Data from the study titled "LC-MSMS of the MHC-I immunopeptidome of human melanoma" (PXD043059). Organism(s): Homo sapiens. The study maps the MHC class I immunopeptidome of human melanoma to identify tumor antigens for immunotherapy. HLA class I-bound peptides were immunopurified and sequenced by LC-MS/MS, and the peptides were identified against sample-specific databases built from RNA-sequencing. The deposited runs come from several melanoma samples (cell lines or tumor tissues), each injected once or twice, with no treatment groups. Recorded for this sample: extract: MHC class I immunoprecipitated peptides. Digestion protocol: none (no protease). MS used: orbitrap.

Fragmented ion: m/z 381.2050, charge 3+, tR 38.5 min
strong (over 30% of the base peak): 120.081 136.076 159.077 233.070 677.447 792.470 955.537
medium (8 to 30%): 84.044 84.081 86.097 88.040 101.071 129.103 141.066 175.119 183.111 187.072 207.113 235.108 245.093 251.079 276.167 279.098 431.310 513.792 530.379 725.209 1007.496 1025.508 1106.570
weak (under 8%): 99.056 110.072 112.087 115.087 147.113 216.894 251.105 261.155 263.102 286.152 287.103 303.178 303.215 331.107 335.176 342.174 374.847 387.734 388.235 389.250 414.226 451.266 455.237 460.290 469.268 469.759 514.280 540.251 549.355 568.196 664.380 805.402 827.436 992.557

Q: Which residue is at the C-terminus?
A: It is lysine (K).

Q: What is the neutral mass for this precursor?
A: It comes to 1140.593 Da, via (m/z − 1.00728) × 3.

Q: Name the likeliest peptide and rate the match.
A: DAYDFVKRK (prob. 99%)

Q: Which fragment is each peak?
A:
| m/z | ion |
|---|---|
| 120.081 | Imm-F |
| 792.470 | y6 |
| 955.537 | y7 |
| 159.077 | a2 |
| 677.447 | y5 |
| 136.076 | Imm-Y |
| 88.040 | a1 |
| 530.379 | y4 |
| 129.103 | y1-H2O |
| 431.310 | y3 |
| 207.113 | int AY-CO |
| 235.108 | int AY |
| 187.072 | b2 |
| 84.081 | Imm-K-NH3 |
| 279.098 | int YD |
| 513.792 | y8(2+) |
| 112.087 | Imm-R-NH3 |
| 303.215 | y2 |
| 469.268 | y7-H2O(2+) |
| 251.105 | int YD-CO |
| 263.102 | int DF |
| 387.734 | y6-H2O(2+) |
| 469.759 | y7-NH3(2+) |
| 147.113 | y1 |

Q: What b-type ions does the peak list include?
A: b2.

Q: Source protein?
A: Dual specificity protein phosphatase 7 (DUSP7, Q16829), residues 356 to 364.